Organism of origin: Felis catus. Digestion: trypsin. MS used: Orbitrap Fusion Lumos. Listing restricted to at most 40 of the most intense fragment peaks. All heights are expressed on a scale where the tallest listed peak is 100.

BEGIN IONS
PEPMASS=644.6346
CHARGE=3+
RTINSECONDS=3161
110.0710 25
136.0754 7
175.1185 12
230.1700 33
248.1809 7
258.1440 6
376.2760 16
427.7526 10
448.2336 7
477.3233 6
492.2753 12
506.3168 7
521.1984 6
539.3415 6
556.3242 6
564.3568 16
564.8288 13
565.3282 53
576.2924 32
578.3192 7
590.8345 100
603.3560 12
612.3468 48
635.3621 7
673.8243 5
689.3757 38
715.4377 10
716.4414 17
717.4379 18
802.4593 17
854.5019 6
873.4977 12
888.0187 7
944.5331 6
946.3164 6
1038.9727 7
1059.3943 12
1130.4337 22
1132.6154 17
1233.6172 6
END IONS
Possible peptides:
1) IC[Carbamidomethyl]GC[Carbamidomethyl]HASDSAALLQC[Carbamidomethyl]LR | 99%
PTMs: carbamidomethylation on C2, carbamidomethylation on C4 and carbamidomethylation on C15 | Molecular formula: C77H130N26O26S3 | Explained intensity: 30% | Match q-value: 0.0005 | Precursor neutral mass: 1930.882 Da
Peak annotations: 689.38 -> y5, 576.29 -> y4, 110.07 -> immonium H, 1130.43 -> b11, 802.46 -> y6, 873.50 -> y7, 175.12 -> y1, 1059.39 -> b10, 448.23 -> y3, 1233.62 -> y11, 521.20 -> b10-H2O++, 944.53 -> y8